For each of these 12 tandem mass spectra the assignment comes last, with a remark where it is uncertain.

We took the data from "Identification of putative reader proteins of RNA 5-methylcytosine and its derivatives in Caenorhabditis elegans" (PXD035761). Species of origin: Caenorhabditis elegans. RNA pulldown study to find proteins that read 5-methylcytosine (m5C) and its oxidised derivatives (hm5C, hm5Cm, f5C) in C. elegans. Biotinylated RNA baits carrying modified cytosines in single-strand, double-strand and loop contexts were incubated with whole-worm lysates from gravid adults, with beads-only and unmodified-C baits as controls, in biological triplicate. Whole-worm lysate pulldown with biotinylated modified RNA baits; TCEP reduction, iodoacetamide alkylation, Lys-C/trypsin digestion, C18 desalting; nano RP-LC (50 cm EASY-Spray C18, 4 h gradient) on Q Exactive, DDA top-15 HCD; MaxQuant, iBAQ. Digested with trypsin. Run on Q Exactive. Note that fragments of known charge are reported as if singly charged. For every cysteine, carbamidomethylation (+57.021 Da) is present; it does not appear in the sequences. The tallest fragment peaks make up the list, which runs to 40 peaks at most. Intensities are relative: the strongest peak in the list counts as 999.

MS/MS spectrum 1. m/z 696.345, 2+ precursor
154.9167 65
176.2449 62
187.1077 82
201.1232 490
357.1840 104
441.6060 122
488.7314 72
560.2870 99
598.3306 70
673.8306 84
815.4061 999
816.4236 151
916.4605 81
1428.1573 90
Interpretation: VSSTTTPPVDTMR - high
Labelled peaks: 815.4061 is y(7), 916.4605 is y(8), 187.1077 is b(2)

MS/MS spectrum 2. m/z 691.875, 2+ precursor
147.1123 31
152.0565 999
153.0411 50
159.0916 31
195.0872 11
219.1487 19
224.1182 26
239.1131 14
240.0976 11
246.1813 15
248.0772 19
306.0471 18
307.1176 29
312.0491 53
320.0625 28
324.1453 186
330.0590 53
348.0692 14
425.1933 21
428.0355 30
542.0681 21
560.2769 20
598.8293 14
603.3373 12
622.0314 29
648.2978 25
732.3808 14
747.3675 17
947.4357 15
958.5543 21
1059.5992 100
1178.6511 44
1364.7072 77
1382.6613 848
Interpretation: WHTLIEANTAVK - very high
Labelled peaks: 147.1123 is y(1), 246.1813 is y(2), 603.3373 is y(6), 732.3808 is y(7), 958.5543 is y(9), 1059.5992 is y(10), 598.8293 is y(11)^2+, 324.1453 is b(2), 425.1933 is b(3), 1178.6511 is y(11)-H2O, 560.2769 is b(10)-H2O^2+, 159.0916 is immonium W

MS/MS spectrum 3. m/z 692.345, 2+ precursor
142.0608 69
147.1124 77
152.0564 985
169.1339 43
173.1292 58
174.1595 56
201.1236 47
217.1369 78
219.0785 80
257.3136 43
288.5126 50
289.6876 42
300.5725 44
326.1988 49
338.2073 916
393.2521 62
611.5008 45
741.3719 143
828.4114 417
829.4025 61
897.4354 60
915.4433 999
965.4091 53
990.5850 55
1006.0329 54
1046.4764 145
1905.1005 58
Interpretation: [Gln->pyro-Glu]-QILMSSGSTTFTK - high
Labelled peaks: 147.1124 is y(1), 741.3719 is y(7), 828.4114 is y(8), 915.4433 is y(9), 1046.4764 is y(10), 338.2073 is b(3), 897.4354 is y(9)-H2O, 219.0785 is int MS

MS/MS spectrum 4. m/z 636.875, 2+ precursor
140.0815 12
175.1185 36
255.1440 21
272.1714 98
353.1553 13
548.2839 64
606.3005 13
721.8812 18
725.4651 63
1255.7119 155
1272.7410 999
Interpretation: RYLDLILNPR - high
Labelled peaks: 175.1185 is y(1), 272.1714 is y(2), 725.4651 is y(6), 548.2839 is b(4), 255.1440 is y(2)-NH3, 1272.7410 is prec

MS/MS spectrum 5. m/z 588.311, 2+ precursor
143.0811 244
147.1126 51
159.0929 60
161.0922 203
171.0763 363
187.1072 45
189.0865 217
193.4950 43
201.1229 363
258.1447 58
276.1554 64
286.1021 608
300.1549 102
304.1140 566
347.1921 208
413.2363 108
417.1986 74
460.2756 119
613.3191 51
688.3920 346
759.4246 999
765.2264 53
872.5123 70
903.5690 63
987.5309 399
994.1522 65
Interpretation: STDIAVEIAEK - very high
Labelled peaks: 147.1126 is y(1), 276.1554 is y(2), 347.1921 is y(3), 460.2756 is y(4), 688.3920 is y(6), 759.4246 is y(7), 872.5123 is y(8), 987.5309 is y(9), 189.0865 is b(2), 304.1140 is b(3), 417.1986 is b(4), 258.1447 is y(2)-H2O, 171.0763 is b(2)-H2O, 286.1021 is b(3)-H2O, 161.0922 is a(2), 300.1549 is int DIA, 413.2363 is int IAVE

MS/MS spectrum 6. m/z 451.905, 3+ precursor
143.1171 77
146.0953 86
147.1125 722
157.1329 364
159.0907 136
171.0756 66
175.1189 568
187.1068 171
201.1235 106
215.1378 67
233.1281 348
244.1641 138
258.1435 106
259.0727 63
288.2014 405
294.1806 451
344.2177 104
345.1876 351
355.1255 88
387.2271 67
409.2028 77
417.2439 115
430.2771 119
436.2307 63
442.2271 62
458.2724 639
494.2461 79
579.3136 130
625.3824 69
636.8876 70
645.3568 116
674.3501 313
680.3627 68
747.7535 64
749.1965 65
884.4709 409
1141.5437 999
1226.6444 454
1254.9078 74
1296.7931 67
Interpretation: RSTLTDTGIDFK - very high
Labelled peaks: 147.1125 is y(1), 294.1806 is y(2), 579.3136 is y(5), 680.3627 is y(6), 345.1876 is b(3), 458.2724 is b(4), 674.3501 is b(6), 430.2771 is a(4)

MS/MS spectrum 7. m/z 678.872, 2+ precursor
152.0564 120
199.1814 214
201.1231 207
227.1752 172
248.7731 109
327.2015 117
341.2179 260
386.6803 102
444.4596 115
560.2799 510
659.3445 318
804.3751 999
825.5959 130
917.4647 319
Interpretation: LLNVLPQESSEK - high
Labelled peaks: 804.3751 is y(7), 917.4647 is y(8), 227.1752 is b(2), 341.2179 is b(3), 199.1814 is a(2), 327.2015 is int LNV

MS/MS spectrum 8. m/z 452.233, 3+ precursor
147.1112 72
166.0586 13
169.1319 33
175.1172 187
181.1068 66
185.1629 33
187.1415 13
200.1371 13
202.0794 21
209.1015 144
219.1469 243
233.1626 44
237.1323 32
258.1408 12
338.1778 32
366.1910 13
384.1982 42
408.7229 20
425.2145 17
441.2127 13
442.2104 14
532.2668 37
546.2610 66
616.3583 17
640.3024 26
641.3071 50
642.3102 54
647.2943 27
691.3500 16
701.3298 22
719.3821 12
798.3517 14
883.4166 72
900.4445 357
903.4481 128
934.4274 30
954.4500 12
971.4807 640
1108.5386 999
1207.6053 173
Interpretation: FVHAPRDEVER - very high
Labelled peaks: 175.1172 is y(1), 532.2668 is y(4), 647.2943 is y(5), 900.4445 is y(7), 971.4807 is y(8), 1108.5386 is y(9), 1207.6053 is y(10), 384.1982 is b(3), 883.4166 is y(7)-NH3, 442.2104 is y(7)-NH3^2+, 954.4500 is y(8)-NH3, 546.2610 is y(9)-NH3^2+, 366.1910 is b(3)-H2O, 219.1469 is a(2), 181.1068 is int HA-CO, 209.1015 is int HA, 237.1323 is int VH

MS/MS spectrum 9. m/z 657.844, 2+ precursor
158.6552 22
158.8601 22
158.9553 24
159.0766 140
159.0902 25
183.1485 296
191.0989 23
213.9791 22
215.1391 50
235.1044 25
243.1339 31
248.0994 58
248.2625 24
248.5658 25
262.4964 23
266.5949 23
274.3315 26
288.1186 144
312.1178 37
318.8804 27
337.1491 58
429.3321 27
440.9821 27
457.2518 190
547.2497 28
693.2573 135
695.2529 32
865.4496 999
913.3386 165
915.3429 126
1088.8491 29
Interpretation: [Gln->pyro-Glu]-QQPIPPVDPNAR - high
Labelled peaks: 457.2518 is y(4), 865.4496 is y(8), 337.1491 is b(3)

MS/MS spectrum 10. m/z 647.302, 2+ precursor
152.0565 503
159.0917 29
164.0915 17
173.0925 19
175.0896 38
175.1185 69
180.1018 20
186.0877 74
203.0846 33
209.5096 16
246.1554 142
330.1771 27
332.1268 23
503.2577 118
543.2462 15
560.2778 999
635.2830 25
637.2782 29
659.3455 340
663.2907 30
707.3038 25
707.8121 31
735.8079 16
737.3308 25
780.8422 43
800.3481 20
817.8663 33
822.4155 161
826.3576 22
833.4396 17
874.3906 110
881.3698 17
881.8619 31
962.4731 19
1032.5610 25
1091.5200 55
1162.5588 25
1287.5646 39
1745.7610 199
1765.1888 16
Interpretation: MAEEEDTLSIR - high
Labelled peaks: 175.1185 is y(1), 833.4396 is y(7), 962.4731 is y(8), 1091.5200 is y(9), 1162.5588 is y(10), 203.0846 is b(2), 332.1268 is b(3), 175.0896 is a(2)

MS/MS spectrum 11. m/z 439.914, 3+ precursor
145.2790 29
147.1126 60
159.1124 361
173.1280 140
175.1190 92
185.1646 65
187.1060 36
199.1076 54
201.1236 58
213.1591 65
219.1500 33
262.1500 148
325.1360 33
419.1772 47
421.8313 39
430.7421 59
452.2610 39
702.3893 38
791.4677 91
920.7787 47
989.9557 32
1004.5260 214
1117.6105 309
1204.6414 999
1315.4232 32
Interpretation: ISINVFRPESR - high
Labelled peaks: 175.1190 is y(1), 262.1500 is y(2), 1004.5260 is y(8), 1117.6105 is y(9), 1204.6414 is y(10), 201.1236 is b(2), 173.1280 is a(2)

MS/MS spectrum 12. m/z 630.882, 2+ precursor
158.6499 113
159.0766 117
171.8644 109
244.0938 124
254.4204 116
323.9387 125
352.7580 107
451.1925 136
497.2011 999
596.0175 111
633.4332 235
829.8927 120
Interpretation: SANELLLFILK - low
Labelled peaks: 633.4332 is y(5), 159.0766 is b(2)